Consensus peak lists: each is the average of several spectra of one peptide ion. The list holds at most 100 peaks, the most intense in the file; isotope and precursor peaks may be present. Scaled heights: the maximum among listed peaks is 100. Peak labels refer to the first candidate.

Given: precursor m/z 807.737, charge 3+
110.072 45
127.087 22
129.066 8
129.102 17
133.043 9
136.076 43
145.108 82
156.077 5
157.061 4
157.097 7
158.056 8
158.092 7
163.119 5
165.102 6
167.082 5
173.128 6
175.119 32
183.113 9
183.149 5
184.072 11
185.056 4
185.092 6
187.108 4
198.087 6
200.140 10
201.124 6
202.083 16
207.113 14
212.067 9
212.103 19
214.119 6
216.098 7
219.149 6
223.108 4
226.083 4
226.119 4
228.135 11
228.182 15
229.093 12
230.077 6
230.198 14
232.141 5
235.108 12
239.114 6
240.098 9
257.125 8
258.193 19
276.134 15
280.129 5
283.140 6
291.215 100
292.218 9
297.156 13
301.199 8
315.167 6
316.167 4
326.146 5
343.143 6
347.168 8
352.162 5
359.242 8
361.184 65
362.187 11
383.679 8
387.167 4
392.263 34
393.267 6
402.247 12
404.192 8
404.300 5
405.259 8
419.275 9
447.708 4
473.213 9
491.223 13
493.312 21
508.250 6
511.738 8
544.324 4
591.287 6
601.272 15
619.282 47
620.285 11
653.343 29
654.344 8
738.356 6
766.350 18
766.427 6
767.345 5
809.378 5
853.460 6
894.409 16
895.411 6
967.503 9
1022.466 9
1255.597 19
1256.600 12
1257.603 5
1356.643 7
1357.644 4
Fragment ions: 133.043 [imm(C(cam))] | 145.108 [intact tag] | 232.141 [b1] | 291.215 [y1] | 292.218 [y1 isotope] | 297.156 [internal QVS-H2O] | 315.167 [internal QVS] | 347.168 [b2] | 361.184 [internal FVN] | 362.187 [internal FVN isotope] | 392.263 [y2] | 393.267 [y2 isotope] | 404.192 [b3] | 473.213 [b4-H2O] | 491.223 [b4] | 493.312 [y3] | 591.287 [a5] | 601.272 [b5-H2O] | 619.282 [b5] | 620.285 [b5 isotope] | 653.343 [y4] | 654.344 [y4 isotope] | 738.356 [a6] | 766.350 [b6] | 766.427 [y5] | 767.345 [b6 isotope] | 853.460 [y6] | 894.409 [b7] | 895.411 [b7 isotope] | 967.503 [y7] | 1022.466 [b8]
Best candidate: (+144.10)-SDGSQFQQVSFVNSIC(+57.02)TTK(+144.10)
ID confidence: confident, 99%
Runners-up: n/a
Chemical formula: C98[13C]6H165N27[15N]2O35S
Bonds covered: 15 of 18

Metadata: The sample material stems from Plasmodium falciparum. Peptides were fragmented with HCD.